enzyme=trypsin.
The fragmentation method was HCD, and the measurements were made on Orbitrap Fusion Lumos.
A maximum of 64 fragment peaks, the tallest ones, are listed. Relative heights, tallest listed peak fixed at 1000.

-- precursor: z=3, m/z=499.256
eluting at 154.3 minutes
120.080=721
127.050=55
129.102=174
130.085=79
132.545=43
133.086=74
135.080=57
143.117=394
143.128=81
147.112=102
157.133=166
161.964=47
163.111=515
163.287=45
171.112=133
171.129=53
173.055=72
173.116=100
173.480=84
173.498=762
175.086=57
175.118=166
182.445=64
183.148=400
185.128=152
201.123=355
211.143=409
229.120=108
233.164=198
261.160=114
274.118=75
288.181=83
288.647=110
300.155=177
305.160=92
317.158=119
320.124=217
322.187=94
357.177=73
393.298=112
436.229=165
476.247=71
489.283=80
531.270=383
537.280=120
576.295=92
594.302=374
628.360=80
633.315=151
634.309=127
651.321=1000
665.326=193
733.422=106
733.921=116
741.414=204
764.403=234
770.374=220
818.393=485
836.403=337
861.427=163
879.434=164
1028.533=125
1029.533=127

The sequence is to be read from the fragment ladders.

Neutral mass 1494.746 Da (precursor m/z 499.256, 3+).

Here is the y series, read from the C-terminus and starting from water plus a proton (19.018):
y1 175.118: +156.100 = R
y2 322.187: +147.069 = F
y3 436.229: +114.042 = N
y4 537.280: +101.051 = T
y5 594.302: +57.022 = G
y6 651.321: +57.019 = G
y7 764.403: +113.082 = L/I
y8 879.434: +115.031 = D
The whole peptide (MH+) lies 616.32 above the last y ion, matching a gap of unknown composition

Here is the b series, read from the N-terminus and starting from a proton (1.007):
b2 173.055: +172.048 = a gap, perhaps D + G
b3 320.124: +147.069 = F

b 320.124 plus y 879.434 differs from the neutral mass plus two protons by 297.20 = a gap of unknown composition

Sequence with mass gaps: [172.048]F[297.20]DLGGTNFR. L is written for L/I.

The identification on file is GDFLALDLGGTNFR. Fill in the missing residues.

- GD: calculated 172.048, observed 172.048
- LAL: calculated 297.205, observed 297.20
Total: 1494.747 Da calculated, 1494.746 Da from the precursor.

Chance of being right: 99%
Ions assigned: imm. F at 120.08, b(2) at 173.06, y(1) at 175.12, y(5)-H2O²⁺ at 288.65, int. ALD at 300.16, y(2)-NH3 at 305.16, y(6)-H2O²⁺ at 317.16, b(3) at 320.12, y(2) at 322.19, y(3) at 436.23, y(4) at 537.28, y(5) at 594.30, y(6)-H2O at 633.32, y(6) at 651.32, y(7) at 764.40, y(8)-H2O at 861.43, y(8) at 879.43